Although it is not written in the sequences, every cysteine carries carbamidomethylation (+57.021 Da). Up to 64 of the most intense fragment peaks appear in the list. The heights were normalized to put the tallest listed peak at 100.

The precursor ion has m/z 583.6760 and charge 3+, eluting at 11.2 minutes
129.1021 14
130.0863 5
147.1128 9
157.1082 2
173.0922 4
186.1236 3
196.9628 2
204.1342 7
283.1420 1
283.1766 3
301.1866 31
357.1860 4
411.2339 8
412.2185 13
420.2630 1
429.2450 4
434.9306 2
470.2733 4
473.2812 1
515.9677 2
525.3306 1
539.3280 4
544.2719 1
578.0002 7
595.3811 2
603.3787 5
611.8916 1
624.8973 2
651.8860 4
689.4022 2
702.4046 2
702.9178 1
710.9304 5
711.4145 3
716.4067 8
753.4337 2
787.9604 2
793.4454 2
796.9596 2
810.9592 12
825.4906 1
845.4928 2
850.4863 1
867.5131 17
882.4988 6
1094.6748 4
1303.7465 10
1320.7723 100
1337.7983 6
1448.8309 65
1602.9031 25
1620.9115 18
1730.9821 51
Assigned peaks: 129.10: y1-H2O; 130.09: y1-NH3; 147.11: y1; 186.12: y2-H2O; 204.13: y2; 283.14: internal QPG; 283.18: b5-H2O 2+; 301.19: y3; 357.19: b3; 411.23: y4-H2O; 412.22: y4-NH3; 429.25: y4; 470.27: b4; 539.33: b9 2+; 544.27: y5; 578.00: parent-NH3 3+; 603.38: b10 2+; 651.89: b11-H2O 2+; 711.41: b6; 716.41: b12-NH3 2+; 787.96: y14-H2O 2+; 793.45: b14-NH3 2+; 796.96: y14 2+; 850.49: b7-NH3; 867.51: b7; 882.50: y8; 1303.75: b11-NH3; 1320.77: b11; 1448.83: b12; 1602.90: b14
Proposed peptides:
* RAELIQRPLKDQPGK, firm, 99%
Elemental formula: C76H133N25O22
Monoisotopic mass: 1748.0057 Da
Bonds covered: 11 of 14
Source protein: Beta-mannosidase B (SMACR_01576, A0A8S8ZWR7)
Protein positions: 296-310

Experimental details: The sample was obtained from Sordaria macrospora. The sample: strain: R19027 (wild type); genotype: wild type; genome: PRJNA391581; material: mycelium; time: 7 days; medium: BMM liquid medium; method: trypsin digestion, pH 8. Proteolysis was carried out with trypsin.